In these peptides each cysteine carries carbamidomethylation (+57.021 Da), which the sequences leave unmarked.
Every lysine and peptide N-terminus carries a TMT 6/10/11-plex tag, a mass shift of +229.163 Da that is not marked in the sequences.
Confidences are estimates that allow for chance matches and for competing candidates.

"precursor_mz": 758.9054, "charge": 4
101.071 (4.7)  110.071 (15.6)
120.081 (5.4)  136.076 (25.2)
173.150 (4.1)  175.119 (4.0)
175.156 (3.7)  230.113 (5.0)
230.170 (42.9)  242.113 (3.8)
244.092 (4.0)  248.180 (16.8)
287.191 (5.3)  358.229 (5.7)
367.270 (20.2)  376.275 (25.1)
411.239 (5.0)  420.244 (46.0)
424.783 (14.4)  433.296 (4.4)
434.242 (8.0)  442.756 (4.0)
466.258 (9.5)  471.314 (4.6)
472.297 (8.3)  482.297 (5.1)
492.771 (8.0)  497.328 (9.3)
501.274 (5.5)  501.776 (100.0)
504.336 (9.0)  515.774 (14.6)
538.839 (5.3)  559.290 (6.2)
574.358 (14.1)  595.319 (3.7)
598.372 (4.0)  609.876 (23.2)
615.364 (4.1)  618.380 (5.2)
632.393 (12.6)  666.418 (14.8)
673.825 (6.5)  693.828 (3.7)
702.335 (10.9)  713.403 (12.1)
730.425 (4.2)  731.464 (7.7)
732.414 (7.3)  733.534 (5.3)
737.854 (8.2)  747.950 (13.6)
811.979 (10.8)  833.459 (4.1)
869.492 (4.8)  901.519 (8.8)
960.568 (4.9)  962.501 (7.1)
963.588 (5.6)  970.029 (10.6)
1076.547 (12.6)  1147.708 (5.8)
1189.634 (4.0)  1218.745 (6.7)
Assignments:
- 376.28: y1
- 733.53: y2
- 367.27: y2++
- 424.78: y3++
- 963.59: y4
- 482.30: y4++
- 538.84: y5++
- 1147.71: y6
- 574.36: y6++
- 1218.75: y7
- 609.88: y7++
- 666.42: y8++
- 747.95: y9++
- 811.98: y11++
- 869.49: y12++
- 970.03: y14++
- 287.19: b1
- 497.33: b3
- 598.37: b4
- 713.40: b5
- 244.09: int(DGA)
- 136.08: imm Y
- 230.17: tag ion
Candidate: GPITDM(+15.99)AYSNDGAYLAAIDDKK
Certainty: 99%
Competing matches: none
Calculated mass: 3031.5781 Da; Bond coverage: 16 of 21; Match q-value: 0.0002; Source protein: WD repeat domain 1 (WDR1, I3KX23); Measured neutral mass: 3031.592 Da; Order taken from the database: P2-I3, M6-Y8, S9-N10, G12-A13

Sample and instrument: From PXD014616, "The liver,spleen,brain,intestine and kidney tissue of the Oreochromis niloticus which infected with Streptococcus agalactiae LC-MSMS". The specimen is from Oreochromis niloticus niloticus. Conditions of this sample: fraction: 10. Protein digestion was performed with trypsin. MS2 spectra: HCD, acquired on Q Exactive.